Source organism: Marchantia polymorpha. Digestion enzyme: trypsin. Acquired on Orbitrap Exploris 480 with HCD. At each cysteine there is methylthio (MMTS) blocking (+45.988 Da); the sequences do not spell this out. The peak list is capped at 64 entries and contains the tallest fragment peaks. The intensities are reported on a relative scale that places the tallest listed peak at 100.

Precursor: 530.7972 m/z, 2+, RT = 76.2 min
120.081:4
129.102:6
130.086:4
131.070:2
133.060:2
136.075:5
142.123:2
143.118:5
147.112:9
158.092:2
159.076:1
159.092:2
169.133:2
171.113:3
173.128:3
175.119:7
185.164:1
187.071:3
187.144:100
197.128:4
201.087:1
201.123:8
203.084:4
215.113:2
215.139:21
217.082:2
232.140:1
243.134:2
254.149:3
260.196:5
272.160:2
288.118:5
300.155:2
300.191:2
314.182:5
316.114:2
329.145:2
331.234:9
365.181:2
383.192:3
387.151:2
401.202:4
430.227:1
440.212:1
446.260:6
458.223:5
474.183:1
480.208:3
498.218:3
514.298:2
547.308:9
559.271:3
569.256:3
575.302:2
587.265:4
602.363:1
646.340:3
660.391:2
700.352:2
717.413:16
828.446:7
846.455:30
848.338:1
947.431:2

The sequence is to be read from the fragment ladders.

Precursor record: m/z 530.7972 | charge 2+ | neutral mass 1059.580 Da.

y series, reading in from the C-terminus, initial value water plus a proton (19.018):
y1 147.112: +128.094 = K
y2 260.196: +113.084 = L/I
y3 331.234: +71.038 = A
y4 446.260: +115.026 = D
y5 547.308: +101.048 = T
y6 660.391: +113.083 = L/I
y7 717.413: +57.022 = G
y8 846.455: +129.042 = E
From the final y ion to the whole peptide (MH+): 214.13 = possibly L/I + T

b ions in order from the N-terminus, measured from a proton (1.007):
b2 215.139: +214.132 = possibly L/I + T
b 401.202: +186.063 = possibly W, or A + D, or E + G

Together the steps give {214.132}EGLTDALK, with each open stretch written as its mass. I and L are not distinguished.

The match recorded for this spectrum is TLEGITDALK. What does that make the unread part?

214.132 Da is TL, whose residues add up to 214.132.
Calculated mass 1059.581 Da; observed 1059.580 Da.

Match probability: 99%
Fragment matches:
187.144	a2
846.455	y8
215.139	b2
717.413	y7
547.308	y5
331.234	y3
147.112	y1
828.446	y8-18
129.102	y1-18
446.260	y4
143.118	internal-GI-28
260.196	y2
288.118	internal-TDA
130.086	y1-17
401.202	b4
197.128	b2-18
383.192	b4-18
187.071	internal-EG
171.113	internal-GI
254.149	internal-GIT-18
243.134	internal-LE
217.082	internal-TD
300.155	internal-LEG
660.391	y6
272.160	internal-GIT
159.076	internal-EG-28